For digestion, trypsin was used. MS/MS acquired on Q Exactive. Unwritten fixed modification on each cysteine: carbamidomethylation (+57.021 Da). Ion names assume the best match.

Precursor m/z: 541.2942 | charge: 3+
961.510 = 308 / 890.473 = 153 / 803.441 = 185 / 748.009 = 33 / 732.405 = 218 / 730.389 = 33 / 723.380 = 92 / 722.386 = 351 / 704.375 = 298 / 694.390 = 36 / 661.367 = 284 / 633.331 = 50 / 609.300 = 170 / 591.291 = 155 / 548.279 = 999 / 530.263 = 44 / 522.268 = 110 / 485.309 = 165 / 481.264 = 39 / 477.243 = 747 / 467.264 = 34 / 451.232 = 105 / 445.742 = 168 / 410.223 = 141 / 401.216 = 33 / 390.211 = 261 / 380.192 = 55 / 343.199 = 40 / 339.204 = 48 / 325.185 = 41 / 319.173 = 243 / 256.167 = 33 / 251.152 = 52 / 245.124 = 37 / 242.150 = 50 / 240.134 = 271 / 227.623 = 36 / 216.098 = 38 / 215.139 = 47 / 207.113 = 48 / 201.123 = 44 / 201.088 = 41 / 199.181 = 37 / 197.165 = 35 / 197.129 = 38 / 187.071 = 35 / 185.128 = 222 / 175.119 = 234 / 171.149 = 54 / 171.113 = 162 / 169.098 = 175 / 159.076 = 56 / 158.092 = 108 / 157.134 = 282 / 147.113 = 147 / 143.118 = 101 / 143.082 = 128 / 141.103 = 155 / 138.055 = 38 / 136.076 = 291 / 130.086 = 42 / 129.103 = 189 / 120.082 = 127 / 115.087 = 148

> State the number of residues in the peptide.
The peptide has 17 residues.

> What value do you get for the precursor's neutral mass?
The neutral mass is 1620.861 Da, from (m/z − 1.00728) × 3.

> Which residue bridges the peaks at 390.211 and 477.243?
Spacing 87.032 -> serine (S), residue mass 87.032.

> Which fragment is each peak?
[(175.12, "y1 +R"), (319.17, "y3 +GS"), (390.21, "y4 +A"), (477.24, "y5 +S"), (548.28, "y6 +A"), (661.37, "y7 +L"), (732.41, "y8 +A"), (803.44, "y9 +A"), (380.19, "b3 +IEH"), (451.23, "b4 +A"), (522.27, "b5 +A"), (609.30, "b6 +S"), (722.39, "b7 +L"), (410.22, "b8++ +P"), (890.47, "b9 +A"), (445.74, "b9++"), (961.51, "b10 +A"), (481.26, "b10++"), (158.09, "y1-NH3"), (245.12, "y2-NH3"), (530.26, "y6-H2O"), (591.29, "b6-H2O"), (704.38, "b7-H2O"), (401.22, "b8-H2O++"), (215.14, "a2"), (694.39, "a7"), (115.09, "internal AA-CO"), (141.10, "internal PA-CO"), (143.08, "internal AA"), (157.13, "internal AL-CO"), (159.08, "internal AS"), (169.10, "internal PA"), (185.13, "internal AL"), (201.12, "internal SL"), (216.10, "internal SAG"), (240.13, "internal PAA"), (256.17, "internal AAL"), (343.20, "internal AASL")]

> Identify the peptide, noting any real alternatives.
IEHAASLPAALASAGSR
Chance of being right: 0.99

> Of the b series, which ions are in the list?
b3, b4, b5, b6, b7, b8, b9 and b10.

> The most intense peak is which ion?
The annotation at m/z 548.279 is y6, which stands for the last 6 residues (ASAGSR), charge 1+.

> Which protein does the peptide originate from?
Biopolymer transport protein ExbB (Pden_0727, A1AZZ5), residues 257 to 273.

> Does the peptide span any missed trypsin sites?
No.